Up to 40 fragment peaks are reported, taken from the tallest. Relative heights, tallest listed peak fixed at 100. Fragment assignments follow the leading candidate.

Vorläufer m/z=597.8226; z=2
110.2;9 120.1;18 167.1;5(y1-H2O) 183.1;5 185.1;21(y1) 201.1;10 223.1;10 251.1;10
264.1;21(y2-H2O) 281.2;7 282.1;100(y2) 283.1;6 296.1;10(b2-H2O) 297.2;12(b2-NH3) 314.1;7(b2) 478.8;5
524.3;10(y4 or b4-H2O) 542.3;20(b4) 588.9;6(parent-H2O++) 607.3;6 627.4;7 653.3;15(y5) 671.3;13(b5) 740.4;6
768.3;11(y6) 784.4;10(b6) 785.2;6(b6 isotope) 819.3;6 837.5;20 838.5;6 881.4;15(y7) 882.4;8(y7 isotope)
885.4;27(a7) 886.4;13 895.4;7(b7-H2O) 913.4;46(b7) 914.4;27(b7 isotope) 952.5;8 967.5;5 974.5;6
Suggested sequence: FR(+10.01)IDELEPR(+10.01)
Match confidence: high, 99%
Modified residues: a heavy SILAC label on R2 and a heavy SILAC label on R9
Elemental formula: C40[13C]12H83N7[15N]8O16
Calculated monoisotopic mass: 1193.6308 Da
Share of listed intensity explained: 71%
From protein: Neutral alpha-glucosidase AB (GANAB, Q14697)
Protein positions: 101-109
Species: Homo sapiens
Neutral mass: 1193.631 Da

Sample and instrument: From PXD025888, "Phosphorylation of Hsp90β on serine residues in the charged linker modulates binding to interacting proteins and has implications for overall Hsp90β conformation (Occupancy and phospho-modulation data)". The sample under study is from Homo sapiens. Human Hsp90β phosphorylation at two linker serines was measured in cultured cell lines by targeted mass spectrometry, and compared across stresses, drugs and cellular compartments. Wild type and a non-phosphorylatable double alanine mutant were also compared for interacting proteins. MS/MS acquired on Orbitrap Fusion. MS2 resolution: low (0.5 m/z tolerance).